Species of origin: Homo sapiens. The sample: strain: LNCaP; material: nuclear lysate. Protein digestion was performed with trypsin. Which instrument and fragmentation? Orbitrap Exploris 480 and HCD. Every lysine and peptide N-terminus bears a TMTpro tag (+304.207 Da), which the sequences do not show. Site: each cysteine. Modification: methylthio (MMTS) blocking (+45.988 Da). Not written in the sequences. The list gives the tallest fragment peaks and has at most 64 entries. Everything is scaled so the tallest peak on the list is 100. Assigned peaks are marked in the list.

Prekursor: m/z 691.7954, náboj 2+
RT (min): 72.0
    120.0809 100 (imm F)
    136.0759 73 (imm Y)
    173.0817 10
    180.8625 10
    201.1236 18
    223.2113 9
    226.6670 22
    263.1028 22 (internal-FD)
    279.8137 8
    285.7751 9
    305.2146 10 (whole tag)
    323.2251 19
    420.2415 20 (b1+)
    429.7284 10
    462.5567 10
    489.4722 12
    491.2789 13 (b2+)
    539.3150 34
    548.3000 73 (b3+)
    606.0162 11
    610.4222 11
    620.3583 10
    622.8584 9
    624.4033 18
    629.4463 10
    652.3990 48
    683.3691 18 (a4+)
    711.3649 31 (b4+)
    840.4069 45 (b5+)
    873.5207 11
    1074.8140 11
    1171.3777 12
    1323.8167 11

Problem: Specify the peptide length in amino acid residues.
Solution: Residues: 9.

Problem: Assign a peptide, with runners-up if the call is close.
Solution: DAGYEFDIC (prob. 0.95)

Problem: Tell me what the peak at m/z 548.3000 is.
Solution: m/z 548.3000 is due to b3+, that is, the first 3 residues (DAG), charge 1+.

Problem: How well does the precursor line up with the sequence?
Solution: That is an error of -6.7 ppm, since the calculated m/z is 691.8000.